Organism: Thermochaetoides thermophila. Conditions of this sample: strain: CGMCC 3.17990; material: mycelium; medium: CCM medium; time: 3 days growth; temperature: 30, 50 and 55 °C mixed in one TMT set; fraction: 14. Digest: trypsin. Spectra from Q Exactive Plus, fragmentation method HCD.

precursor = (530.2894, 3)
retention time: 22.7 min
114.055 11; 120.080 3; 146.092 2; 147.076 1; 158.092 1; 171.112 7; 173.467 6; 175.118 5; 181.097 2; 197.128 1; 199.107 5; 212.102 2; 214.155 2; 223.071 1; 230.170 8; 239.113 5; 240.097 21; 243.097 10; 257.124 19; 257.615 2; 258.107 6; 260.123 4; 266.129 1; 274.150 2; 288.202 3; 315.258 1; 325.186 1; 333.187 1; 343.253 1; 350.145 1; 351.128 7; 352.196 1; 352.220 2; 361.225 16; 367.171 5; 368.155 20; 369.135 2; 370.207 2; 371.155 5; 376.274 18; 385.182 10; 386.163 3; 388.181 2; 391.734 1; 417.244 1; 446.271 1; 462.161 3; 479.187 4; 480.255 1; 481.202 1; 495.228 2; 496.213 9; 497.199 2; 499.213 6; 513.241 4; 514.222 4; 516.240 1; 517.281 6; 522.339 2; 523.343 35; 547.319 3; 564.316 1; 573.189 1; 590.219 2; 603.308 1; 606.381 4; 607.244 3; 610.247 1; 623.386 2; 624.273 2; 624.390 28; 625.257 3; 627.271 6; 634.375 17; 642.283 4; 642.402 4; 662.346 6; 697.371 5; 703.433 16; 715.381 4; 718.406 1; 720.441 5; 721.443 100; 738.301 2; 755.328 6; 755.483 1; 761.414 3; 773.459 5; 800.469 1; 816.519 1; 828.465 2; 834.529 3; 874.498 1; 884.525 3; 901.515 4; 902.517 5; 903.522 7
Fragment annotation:
b1: 114.055
imm F: 120.080
int(PT-CO): 171.112
int(PT-H2O): 181.097
int(PT): 199.107
cleaved tag: 230.170
int(EQ-H2O): 240.097
b2: 243.097
int(QQ): 257.124
int(EQ): 258.107
y4-H2O++: 352.220
y4++: 361.225
int(EQQ-H2O): 368.155
int(QQI): 370.207
b3: 371.155
y1: 376.274
int(QQQ): 385.182
int(EQQ): 386.163
b4-H2O: 481.202
b4: 499.213
int(QQQQ): 513.241
int(EQQQ): 514.222
y2: 523.343
y3-H2O: 606.381
b5-NH3: 610.247
y3: 624.390
b5: 627.271
y4-H2O: 703.433
y4: 721.443
b6-NH3: 738.301
b6: 755.328
y5-H2O: 816.519
y5: 834.529
Ranked matches:
1. (ac)-AEQQQQIPTFK(tmt) - 0.99
Formula: C68[13C]4H114N17[15N]O22
Calculated monoisotopic mass: 1587.8460 Da
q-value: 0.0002
Taxon: Chaetomium thermophilum
Neutral mass: 1587.846 Da
Order taken from the database: none
Probably co-isolated: (tmt)-LLGEIER, 2+, precursor 529.82. Ions: y1 175.118, y3 417.244, y5 603.308, b4 642.402, b5 755.483, b6 884.525